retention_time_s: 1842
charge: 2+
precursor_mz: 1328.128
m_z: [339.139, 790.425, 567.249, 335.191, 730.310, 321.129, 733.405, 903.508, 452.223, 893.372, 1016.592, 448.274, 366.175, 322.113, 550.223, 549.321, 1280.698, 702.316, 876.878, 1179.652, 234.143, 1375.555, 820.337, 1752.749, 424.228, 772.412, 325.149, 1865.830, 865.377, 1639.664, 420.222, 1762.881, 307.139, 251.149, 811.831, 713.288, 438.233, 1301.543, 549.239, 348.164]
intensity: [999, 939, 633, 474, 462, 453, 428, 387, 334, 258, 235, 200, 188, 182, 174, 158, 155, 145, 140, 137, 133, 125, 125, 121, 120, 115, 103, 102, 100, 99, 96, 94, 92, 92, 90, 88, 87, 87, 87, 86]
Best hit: SNHLDYYSNSGHTYLLGPSTITSK
Estimated confidence: confident, 99%
Competing matches: none in contention
Modifications: none
Molecular formula: C117H175N31O40
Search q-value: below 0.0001
Protein match: OstA family protein (Fjoh_2592, A5FGP3)
Protein positions: 177-200
Precursor neutral mass: 2654.241 Da
Order taken from the database: S1-H3, S8-H12, P18-S19, S23-K24
Interpreted peaks:
234.143 y_2
251.149 internal-HL
321.129 b_3-H2O
322.113 b_3-NH3
335.191 y_3
339.139 b_3
366.175 internal-HLD
424.228 a_4
448.274 y_4
452.223 b_4
549.239 b_5-H2O
549.321 y_5
550.223 b_5-NH3
567.249 b_5
702.316 a_6
713.288 b_6-NH3
730.310 b_6
733.405 y_7
772.412 y_8-H2O
790.425 y_8
811.831 b_14-NH3^2
820.337 b_14^2
865.377 a_7
876.878 b_15^2
893.372 b_7
903.508 y_9
1016.592 y_10
1179.652 y_11
1280.698 y_12
1375.555 b_12
1639.664 b_14
1752.749 b_15
1762.881 y_17
1865.830 b_16

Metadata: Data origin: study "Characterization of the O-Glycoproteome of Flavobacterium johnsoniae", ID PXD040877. Material from Flavobacterium johnsoniae UW101 was analysed. Recorded for this sample: strain: UW101; material: soluble fraction; extract: SDS-PAGE gel bands, trypsin digest. Protease for the digest: trypsin. The instrument was Orbitrap Fusion Lumos.